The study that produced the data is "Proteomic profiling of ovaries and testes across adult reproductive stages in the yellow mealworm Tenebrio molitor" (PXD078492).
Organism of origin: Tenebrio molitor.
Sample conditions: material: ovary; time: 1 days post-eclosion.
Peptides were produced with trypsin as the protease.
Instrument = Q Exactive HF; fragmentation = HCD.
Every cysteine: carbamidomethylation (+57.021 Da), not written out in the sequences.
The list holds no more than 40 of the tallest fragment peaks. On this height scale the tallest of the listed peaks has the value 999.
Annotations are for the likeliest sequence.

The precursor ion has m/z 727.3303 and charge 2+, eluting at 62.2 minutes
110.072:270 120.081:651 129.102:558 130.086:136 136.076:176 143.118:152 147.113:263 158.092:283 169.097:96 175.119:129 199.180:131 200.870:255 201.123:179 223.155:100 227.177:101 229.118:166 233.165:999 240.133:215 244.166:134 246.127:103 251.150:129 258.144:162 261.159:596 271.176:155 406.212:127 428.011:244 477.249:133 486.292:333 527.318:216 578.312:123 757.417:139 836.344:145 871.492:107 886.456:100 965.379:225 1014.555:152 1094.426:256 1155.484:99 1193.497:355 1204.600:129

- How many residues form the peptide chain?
  A total of 12 residues.

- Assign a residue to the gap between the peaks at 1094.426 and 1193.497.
  That is a gap of 99.071, so it matches valine (V) (residue mass 99.068).

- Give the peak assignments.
  147.113 (y1 +K); 406.212 (y3 +MQ); 477.249 (y4 +A); 836.344 (y7 +DDE); 965.379 (y8 +E); 1094.426 (y9 +E); 1193.497 (y10 +V); 261.159 (b2 +FI); 129.102 (y1-H2O); 130.086 (y1-NH3); 258.144 (y2-NH3); 233.165 (a2); 201.123 (internal VE-CO); 229.118 (internal VE); 120.081 (imm. F)

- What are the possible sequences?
  FIVEEDDEAMQK
Probability correct: 0.99
Could also be: none close

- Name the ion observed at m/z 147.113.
  m/z 147.113, ion y1, the last residue (K), charge 1+.

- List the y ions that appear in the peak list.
  y1, y3, y4, y7, y8, y9 and y10.